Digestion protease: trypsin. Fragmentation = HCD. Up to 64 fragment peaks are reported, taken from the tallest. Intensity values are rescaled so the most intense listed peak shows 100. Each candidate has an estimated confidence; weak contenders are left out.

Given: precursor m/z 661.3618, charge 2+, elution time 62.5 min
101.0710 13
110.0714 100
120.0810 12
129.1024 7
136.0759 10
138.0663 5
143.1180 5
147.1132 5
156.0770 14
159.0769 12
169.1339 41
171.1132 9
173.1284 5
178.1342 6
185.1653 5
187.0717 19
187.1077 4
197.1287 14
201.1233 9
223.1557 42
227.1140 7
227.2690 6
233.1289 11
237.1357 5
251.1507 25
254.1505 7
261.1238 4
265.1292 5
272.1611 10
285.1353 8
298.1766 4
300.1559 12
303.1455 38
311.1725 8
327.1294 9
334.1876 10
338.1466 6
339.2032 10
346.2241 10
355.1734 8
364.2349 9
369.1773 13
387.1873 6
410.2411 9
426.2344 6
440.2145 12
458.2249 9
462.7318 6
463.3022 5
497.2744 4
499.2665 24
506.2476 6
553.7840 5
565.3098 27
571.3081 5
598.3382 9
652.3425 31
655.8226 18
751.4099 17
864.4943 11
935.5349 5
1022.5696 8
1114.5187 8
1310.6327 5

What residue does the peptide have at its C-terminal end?
It is histidine (H).

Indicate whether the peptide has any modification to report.
No, none.

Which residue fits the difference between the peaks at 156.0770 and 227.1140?
Subtraction gives 71.0370, which matches the residue mass of alanine (A) (71.0371).

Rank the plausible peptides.
DALSALVSPLQAH [very strong]

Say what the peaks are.
Imm-Q = 101.0710 | Imm-H = 110.0714 | y(1)-H2O = 138.0663 | y(1) = 156.0770 | a(2) = 159.0769 | int. LS-CO = 173.1284 | b(2) = 187.0717 | int. VS = 187.1077 | int. LS = 201.1233 | y(2) = 227.1140 | a(3) = 272.1611 | int. SPL = 298.1766 | b(3) = 300.1559 | y(3)-NH3 = 338.1466 | int. PLQ = 339.2032 | y(3) = 355.1734 | b(4)-H2O = 369.1773 | b(4) = 387.1873 | int. PLQA = 410.2411 | int. SPLQ = 426.2344 | b(5)-H2O = 440.2145 | b(5) = 458.2249 | y(5) = 565.3098 | b(6) = 571.3081 | y(6) = 652.3425 | y(7) = 751.4099 | y(8) = 864.4943 | y(9) = 935.5349 | y(10) = 1022.5696